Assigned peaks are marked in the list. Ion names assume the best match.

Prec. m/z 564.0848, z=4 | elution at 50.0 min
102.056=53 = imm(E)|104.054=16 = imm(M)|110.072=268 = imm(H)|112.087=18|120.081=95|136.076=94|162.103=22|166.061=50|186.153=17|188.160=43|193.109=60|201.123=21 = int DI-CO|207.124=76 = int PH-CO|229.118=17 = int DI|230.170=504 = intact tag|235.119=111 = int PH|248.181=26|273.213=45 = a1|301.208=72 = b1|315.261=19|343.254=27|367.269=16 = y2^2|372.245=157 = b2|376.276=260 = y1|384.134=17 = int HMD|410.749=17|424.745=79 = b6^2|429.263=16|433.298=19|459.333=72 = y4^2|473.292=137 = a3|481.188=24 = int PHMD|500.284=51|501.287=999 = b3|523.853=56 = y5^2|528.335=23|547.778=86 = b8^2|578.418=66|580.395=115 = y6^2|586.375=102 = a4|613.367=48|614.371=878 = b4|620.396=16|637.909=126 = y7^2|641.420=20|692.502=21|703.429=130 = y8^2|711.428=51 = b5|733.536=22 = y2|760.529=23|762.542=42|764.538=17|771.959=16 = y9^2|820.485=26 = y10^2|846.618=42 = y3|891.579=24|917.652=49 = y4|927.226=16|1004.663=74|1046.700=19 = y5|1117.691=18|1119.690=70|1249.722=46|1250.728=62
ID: [+229.1629]-AAELPHMDIEALK[+229.1629]K[+229.1629]
Conf.: 0.99
Mods: a TMT 6/10/11-plex tag on the N-terminus, a TMT 6/10/11-plex tag on K13 and a TMT 6/10/11-plex tag on K14 | Molecular formula: C93[13C]12H176N21[15N]3O27S | Calculated mass: 2252.3171 Da | Share of listed intensity explained: 80% | Bond coverage: 13 of 13 | Protein's organism: Danio rerio | Order not shown by the fragments: none

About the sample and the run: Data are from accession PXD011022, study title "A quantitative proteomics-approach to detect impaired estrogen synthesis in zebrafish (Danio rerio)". Species of origin: Danio rerio. Experimental condition: material: testis; time: 21 days exposure. Protease for the digest: trypsin. The instrument used was Q Exactive.